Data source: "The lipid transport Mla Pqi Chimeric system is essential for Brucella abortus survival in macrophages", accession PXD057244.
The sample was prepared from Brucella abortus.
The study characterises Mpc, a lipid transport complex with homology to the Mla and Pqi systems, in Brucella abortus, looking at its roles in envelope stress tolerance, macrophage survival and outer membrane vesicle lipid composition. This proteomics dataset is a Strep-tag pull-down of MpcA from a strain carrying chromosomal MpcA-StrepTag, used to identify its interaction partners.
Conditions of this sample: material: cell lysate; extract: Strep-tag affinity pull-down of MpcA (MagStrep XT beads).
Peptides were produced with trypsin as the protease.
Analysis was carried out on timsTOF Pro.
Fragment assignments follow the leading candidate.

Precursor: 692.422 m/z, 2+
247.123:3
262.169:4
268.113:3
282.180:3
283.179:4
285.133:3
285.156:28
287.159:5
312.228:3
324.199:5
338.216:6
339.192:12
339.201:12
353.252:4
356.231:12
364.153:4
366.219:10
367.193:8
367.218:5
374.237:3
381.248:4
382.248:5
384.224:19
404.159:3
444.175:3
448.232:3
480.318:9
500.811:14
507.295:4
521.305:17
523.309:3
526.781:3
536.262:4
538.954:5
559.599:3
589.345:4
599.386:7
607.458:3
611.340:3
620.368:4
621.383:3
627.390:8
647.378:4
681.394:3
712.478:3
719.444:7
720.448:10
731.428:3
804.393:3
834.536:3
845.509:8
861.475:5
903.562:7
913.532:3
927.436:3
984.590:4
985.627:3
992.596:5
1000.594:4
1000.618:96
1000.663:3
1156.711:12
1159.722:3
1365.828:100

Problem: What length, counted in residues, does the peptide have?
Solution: The peptide is 13 residues long.

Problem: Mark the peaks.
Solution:
internal PAI 282.180
b3 285.156
internal IVV 312.228
y3-H2O 356.231
b4-H2O 366.219
b4-NH3 367.193
y3 374.237
internal VPAI 381.248
b4 384.224
internal PAIVV 480.318
y9 2+ 500.811
y4 521.305
y5 620.368
internal PAIVVF 627.390
b7-H2O 647.378
y6 719.444
b9-H2O 845.509
y8 903.562
b10-H2O 992.596
y9 1000.618
y11 1156.711

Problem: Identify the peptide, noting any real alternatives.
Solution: QVGVPAIVVFLNK - secure, 99%

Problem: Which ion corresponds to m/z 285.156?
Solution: m/z 285.156 is due to b3, that is, the first 3 residues (QVG), charge 1+.

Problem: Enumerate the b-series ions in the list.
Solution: b3 and b4.

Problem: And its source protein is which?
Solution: Elongation factor Tu (tuf1, Q2YM08), residues 120 to 132.